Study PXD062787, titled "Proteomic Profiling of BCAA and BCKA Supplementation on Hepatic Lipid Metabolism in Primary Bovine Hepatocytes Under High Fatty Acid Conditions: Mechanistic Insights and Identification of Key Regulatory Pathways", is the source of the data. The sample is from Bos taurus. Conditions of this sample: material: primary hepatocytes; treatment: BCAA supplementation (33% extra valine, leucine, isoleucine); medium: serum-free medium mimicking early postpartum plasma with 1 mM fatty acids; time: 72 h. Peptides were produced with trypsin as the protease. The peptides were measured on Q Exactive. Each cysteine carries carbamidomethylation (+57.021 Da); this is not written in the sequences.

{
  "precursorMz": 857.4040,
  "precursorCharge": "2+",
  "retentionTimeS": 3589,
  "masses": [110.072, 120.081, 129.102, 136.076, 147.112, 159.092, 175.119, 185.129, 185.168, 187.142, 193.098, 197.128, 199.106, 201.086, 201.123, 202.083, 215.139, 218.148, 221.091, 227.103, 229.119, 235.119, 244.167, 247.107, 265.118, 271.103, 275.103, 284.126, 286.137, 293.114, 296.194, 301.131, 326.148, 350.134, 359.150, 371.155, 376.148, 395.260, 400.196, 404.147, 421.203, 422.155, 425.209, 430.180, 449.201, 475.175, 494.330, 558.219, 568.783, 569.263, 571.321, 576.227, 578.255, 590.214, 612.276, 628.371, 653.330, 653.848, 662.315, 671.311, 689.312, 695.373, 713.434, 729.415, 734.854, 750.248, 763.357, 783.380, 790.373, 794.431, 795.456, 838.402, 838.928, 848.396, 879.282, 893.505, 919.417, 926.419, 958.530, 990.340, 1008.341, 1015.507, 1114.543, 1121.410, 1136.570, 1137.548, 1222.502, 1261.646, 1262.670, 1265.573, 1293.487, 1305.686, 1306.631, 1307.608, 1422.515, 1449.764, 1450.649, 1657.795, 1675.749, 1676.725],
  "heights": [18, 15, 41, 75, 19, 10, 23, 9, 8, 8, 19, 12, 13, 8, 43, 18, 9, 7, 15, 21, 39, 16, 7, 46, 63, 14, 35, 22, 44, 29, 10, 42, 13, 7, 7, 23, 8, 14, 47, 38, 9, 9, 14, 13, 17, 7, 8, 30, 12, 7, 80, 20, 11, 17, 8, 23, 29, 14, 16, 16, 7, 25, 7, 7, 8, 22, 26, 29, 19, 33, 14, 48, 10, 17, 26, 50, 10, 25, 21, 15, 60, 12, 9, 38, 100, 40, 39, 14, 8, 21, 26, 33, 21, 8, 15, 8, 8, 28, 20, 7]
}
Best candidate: DLGYEPLYTWEEAK [very high, 99%]
Monoisotopic mass: 1712.7934 Da | Cleavages seen: 9 of 13 | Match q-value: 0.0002 | Measured neutral mass: 1712.793 Da | Order not fixed by the main ion series: D1-L2, P6-L7, W10-E12
Matched peaks: [(129.102, "y1-H2O+"), (136.076, "imm. Y"), (147.112, "y1+"), (159.092, "imm. W"), (201.123, "a2+"), (218.148, "y2+"), (229.119, "b2+"), (286.137, "b3+"), (350.134, "int. GYE"), (449.201, "b4+"), (568.783, "y9++"), (578.255, "b5+"), (662.315, "y5+"), (763.357, "y6+"), (790.373, "int. PLYTWE"), (848.396, "p-H2O++"), (926.419, "y7+"), (1136.570, "y9+")]